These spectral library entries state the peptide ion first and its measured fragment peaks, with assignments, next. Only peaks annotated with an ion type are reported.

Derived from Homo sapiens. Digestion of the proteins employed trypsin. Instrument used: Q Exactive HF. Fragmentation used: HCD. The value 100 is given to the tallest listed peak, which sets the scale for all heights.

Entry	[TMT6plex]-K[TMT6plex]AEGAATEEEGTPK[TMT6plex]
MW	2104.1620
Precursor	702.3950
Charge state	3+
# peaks
213.087 4 (TE-H2O internal)
230.170 61 (whole tag)
231.098 4 (TE internal)
237.168 12 (y2++)
241.082 5 (EE-H2O internal)
259.092 4 (EE internal)
294.218 5 (b1++)
376.276 25 (y1)
394.257 15 (b3++)
422.768 19 (b4++)
458.287 41 (b5++)
473.328 100 (y2)
493.805 34 (b6++)
535.324 10 (b7-H2O++)
544.329 23 (b7++)
574.376 5 (y3)
587.428 10 (b1)
599.845 8 (b8-H2O++)
608.850 26 (b8++)
613.387 4 (y4-H2O)
631.398 21 (y4)
673.371 16 (b9++)
737.894 7 (b10++)
742.430 7 (y5-H2O)
760.440 12 (y5)
766.403 4 (b11++)
787.508 7 (b3)
844.530 6 (b4)
887.570 10 (a5)
889.481 5 (y6)
915.566 9 (b5)
986.603 9 (b6)
1216.693 5 (b8)
Match confidence: very high, 99%